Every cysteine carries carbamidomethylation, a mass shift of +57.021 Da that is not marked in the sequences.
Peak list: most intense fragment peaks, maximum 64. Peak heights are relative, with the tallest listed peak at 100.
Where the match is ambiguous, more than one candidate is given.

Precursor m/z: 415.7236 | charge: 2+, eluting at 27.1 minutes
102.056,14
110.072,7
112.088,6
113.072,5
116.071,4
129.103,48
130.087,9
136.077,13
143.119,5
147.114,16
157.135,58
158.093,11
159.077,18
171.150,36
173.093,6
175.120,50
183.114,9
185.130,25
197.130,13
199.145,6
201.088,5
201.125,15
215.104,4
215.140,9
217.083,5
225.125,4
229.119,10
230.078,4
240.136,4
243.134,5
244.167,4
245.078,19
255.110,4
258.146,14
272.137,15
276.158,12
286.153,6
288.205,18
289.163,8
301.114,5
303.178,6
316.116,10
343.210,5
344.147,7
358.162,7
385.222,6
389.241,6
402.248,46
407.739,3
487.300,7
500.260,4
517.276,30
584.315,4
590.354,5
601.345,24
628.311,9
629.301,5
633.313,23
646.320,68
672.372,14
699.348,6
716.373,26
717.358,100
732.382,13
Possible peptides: {"IAEDLNR": "secure"}
Modified residues: none | Molecular formula: C34H59N11O13 | Calculated monoisotopic mass: 829.4294 Da | Intensity explained: 55% | Cleavages seen: 6 of 6 | Source protein: Mitochondrial 37S ribosomal protein MRPS35 (CAALFM_C205300CA, A0A1D8PHE0) | Protein positions: 166-172 | Measured neutral mass: 829.433 Da
Fragment matches: y1 +R at 175.12, y2 +N at 289.16, y3 +L at 402.25, y4 +D at 517.28, y5 +E at 646.32, y6 +A at 717.36, b2 +IA at 185.13, y1-NH3 at 158.09, y2-NH3 at 272.14, y3-NH3 at 385.22, y5-H2O at 628.31, y6-H2O at 699.35, a2 at 157.14, AE-CO internal at 173.09, AE internal at 201.09, DL-CO internal at 201.13, ED-CO internal at 217.08, DL internal at 229.12, ED internal at 245.08, AED internal at 316.12, EDL internal at 358.16, immonium E at 102.06, immonium R-NH3 at 112.09

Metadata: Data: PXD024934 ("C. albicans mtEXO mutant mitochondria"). The sample originates from Candida albicans. Conditions of this sample: material: isolated mitochondria; extract: FASP trypsin digest. The digesting enzyme was trypsin. Spectra from LTQ Orbitrap Elite, fragmentation method HCD.